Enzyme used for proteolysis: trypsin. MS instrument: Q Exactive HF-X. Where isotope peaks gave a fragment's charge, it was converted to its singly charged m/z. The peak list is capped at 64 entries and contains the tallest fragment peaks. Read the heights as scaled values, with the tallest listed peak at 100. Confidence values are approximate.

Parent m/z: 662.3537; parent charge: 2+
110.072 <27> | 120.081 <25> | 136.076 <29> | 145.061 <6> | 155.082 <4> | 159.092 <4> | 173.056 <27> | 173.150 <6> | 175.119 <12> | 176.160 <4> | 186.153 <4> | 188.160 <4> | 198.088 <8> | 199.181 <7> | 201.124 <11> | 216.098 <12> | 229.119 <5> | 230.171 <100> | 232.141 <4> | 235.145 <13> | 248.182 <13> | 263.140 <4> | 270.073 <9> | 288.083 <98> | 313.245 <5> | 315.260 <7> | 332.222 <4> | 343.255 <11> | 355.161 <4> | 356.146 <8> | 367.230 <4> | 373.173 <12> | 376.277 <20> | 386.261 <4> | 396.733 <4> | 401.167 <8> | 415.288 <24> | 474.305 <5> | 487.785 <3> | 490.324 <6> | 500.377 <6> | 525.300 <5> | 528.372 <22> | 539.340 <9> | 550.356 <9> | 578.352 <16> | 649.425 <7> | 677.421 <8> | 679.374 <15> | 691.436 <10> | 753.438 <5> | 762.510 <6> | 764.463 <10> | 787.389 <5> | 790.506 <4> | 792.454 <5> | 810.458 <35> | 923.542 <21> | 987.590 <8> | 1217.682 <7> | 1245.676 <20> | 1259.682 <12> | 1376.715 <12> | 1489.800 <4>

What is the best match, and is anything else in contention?
DGDILGK[+229.1629]YVD [99%]

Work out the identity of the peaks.
136.076 = imm(Y), 145.061 = a2, 173.056 = b2, 230.171 = whole tag, 270.073 = b3-H2O, 288.083 = b3, 373.173 = a4, 401.167 = b4, 528.372 = LGK[+229.1629] internal, 578.352 = GK[+229.1629]Y internal, 677.421 = GK[+229.1629]YV internal, 691.436 = LGK[+229.1629]Y internal, 753.438 = y4, 792.454 = y5-H2O, 810.458 = y5, 923.542 = y6

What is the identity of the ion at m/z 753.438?
m/z 753.438 is due to y4, that is, the last 4 residues (KYVD), charge 1+.

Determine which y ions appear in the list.
y4, y5 and y6.

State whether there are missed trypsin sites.
1, on the C-terminal side of K7.

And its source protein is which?
10 kDa heat shock protein, mitochondrial (HSPE1, P61604), residues 93 to 102.